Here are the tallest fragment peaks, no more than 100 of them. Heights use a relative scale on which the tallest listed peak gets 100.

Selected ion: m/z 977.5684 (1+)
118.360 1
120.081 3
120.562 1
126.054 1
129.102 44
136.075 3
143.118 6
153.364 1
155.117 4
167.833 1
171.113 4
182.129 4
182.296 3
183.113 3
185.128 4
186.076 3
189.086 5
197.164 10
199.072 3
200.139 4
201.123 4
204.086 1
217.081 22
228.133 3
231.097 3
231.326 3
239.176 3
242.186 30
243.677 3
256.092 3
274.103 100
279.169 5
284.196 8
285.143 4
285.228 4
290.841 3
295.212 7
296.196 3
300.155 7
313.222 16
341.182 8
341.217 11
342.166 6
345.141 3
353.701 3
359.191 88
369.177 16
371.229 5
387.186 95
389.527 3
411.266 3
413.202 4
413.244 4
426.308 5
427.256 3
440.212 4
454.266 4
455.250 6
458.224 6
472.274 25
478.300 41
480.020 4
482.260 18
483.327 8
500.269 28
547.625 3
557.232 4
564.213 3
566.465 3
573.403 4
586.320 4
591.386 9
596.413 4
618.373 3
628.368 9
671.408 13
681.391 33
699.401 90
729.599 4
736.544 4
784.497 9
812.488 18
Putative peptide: SEGLIKALF, probability 0.99
Molecular formula: C46H76N10O13; Calculated mass: 976.5593 Da; Error: +1.8 ppm; Backbone bonds with an ion: 7 of 8; From protein: Exosome RNA helicase MTR4 (MTREX, P42285); Location: 472-480; Neutral mass: 976.561 Da; Stretches of unproven order: S1-E2
Peak identities: 274.103 = b3 | 387.186 = b4 | 699.401 = b7 | 359.191 = a4 | 478.300 = y4 | 681.391 = b7-H2O | 242.186 = int. IK | 500.269 = b5 | 472.274 = a5 | 217.081 = b2 | 812.488 = b8 | 482.260 = b5-H2O | 313.222 = int. IKA | 369.177 = b4-H2O | 671.408 = a7 | 591.386 = y5 | 628.368 = b6 | 284.196 = int. GLI | 300.155 = int. EGL | 143.118 = int. GL-CO | 189.086 = a2 | 279.169 = y2 | 426.308 = int. LIKA | 200.139 = int. KA | 185.128 = int. AL | 171.113 = int. GL | 120.081 = F immonium

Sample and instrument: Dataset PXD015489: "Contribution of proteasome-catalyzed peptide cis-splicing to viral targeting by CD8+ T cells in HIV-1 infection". Species sampled: Homo sapiens. Experimental condition: strain: C8166; material: T cell line cells; treatment: uninfected; extract: HLA class I-bound peptides (W6/32 immunoprecipitation). Prep note: protease digestion skipped. Instrument for these spectra: Orbitrap Fusion Lumos.